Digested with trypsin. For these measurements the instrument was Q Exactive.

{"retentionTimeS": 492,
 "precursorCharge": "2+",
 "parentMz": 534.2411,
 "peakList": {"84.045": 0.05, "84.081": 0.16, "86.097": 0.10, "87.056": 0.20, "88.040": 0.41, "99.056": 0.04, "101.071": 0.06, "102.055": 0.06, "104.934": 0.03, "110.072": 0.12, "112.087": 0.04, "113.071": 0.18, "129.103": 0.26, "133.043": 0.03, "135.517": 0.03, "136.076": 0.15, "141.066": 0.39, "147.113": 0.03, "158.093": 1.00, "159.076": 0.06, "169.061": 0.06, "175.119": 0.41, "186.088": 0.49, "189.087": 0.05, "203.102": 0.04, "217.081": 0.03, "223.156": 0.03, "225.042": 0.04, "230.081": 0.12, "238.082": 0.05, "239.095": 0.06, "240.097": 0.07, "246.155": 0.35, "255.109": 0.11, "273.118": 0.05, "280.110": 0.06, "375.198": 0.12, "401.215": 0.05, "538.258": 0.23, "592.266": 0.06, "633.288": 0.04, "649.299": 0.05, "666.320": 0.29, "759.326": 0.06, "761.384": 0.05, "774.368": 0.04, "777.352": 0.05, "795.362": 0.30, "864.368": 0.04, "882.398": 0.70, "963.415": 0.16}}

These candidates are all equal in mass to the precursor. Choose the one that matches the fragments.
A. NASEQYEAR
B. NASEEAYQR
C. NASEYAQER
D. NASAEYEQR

A: NASEQYEAR.

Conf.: confident, 99%
Fragment assignments: 158.093 [a2], 882.398 [y7], 186.088 [b2], 175.119 [y1], 141.066 [int(AS-H2O)], 246.155 [y2], 795.362 [y6], 666.320 [y5], 538.258 [y4], 87.056 [a1], 136.076 [Y immonium], 375.198 [y3], 255.109 [b3-H2O], 159.076 [int(AS)], 102.055 [E immonium], 169.061 [b2-NH3], 101.071 [Q immonium], 84.045 [E-H2O immonium], 649.299 [y5-NH3], 189.087 [int(SE-CO)], 273.118 [b3], 777.352 [y6-H2O], 112.087 [R-NH3 immonium], 217.081 [int(SE)]